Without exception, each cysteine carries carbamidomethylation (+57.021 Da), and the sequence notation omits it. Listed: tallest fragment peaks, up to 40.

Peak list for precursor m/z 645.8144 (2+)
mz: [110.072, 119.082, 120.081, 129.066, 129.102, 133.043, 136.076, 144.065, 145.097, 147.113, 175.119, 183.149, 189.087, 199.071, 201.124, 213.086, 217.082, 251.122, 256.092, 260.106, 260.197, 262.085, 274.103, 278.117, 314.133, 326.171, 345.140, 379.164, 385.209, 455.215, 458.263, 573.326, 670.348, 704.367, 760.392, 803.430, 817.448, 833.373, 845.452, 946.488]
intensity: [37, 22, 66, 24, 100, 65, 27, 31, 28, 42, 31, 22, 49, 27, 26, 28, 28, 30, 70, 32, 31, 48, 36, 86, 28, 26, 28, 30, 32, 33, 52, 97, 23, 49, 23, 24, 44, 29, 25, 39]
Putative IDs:
  DTGAELMPTDIK	very strong
Chemical formula: C54H91N13O21S; Theoretical neutral mass: 1289.6173 Da; Precursor error: -2.4 ppm; Share of listed intensity explained: 46%; Source protein: DNA helicase (NEMVEDRAFT_v1g238226, A7RH48); Protein positions: 303-314; Stretches of unproven order: D1-T2, P8-D10
Peaks accounted for:
ion	m/z
y1	147.113
y2	260.197
y5	573.326
y6	704.367
y7	817.448
y8	946.488
b2	217.082
b3	274.103
b4	345.140
y1-H2O	129.102
y4-H2O	458.263
b2-H2O	199.071
b3-H2O	256.092
a2	189.087
int(PTD)	314.133

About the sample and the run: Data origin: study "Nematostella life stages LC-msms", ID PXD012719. Sample species: Nematostella vectensis. The enzyme used for digestion was trypsin. Note that the data were acquired on Q Exactive with HCD fragmentation.